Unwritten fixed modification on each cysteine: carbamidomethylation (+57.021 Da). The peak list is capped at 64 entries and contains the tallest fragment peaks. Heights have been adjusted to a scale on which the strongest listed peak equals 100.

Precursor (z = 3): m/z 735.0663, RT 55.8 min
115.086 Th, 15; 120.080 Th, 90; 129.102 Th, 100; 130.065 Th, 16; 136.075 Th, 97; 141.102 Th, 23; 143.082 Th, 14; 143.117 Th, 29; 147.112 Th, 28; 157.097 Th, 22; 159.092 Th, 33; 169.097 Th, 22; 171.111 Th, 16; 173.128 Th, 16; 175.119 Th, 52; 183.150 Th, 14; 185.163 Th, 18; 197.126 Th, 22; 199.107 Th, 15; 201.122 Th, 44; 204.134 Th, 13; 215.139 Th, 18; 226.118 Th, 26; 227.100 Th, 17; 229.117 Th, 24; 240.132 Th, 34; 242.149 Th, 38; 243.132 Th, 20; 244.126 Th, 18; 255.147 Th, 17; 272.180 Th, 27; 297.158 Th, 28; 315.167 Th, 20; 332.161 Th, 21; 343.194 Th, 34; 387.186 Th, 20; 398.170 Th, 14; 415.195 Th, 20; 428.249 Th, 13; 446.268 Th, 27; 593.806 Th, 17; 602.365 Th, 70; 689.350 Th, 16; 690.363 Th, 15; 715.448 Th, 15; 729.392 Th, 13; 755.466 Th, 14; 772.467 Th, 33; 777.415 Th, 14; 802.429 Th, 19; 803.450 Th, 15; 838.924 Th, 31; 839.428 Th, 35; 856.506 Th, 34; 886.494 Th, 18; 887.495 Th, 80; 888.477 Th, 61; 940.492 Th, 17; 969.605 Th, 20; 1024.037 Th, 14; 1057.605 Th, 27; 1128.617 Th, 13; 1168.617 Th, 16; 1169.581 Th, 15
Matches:
1) GVSAIVYVIDAADRDSVPISR, 0.90
Mods: none; Elemental formula: C96H159N27O32; Calculated mass: 2202.1644 Da; Explained intensity: 33%; Backbone bonds with an ion: 7 of 20; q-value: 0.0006; Neutral mass: 2202.177 Da; Order not shown by the fragments: G1-V2, Y7-D10, A11-S20
Peak assignments:
- a2, 129.102
- imm(Y), 136.075
- b2, 157.097
- y1, 175.119
- b3-H2O, 226.118
- b3, 244.126
- b4-H2O, 297.158
- b4, 315.167
- b5, 428.249
- y11^2, 593.806
- precursor-NH3^3, 729.392
- y15^2, 838.924
- y15^2 13C, 839.428
- y16^2, 888.477
- y19^2, 1024.037
- y11-H2O, 1168.617
- y11-NH3, 1169.581

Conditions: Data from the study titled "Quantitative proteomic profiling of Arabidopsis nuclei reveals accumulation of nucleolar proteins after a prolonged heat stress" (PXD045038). Species: Arabidopsis thaliana. Conditions of this sample: strain: Col-0; material: seedling nuclei; time: 15-day-old seedlings; medium: MS medium with 1% sucrose; extract: nuclear protein extract. The proteins were cleaved with trypsin. Data were collected on Q Exactive Plus.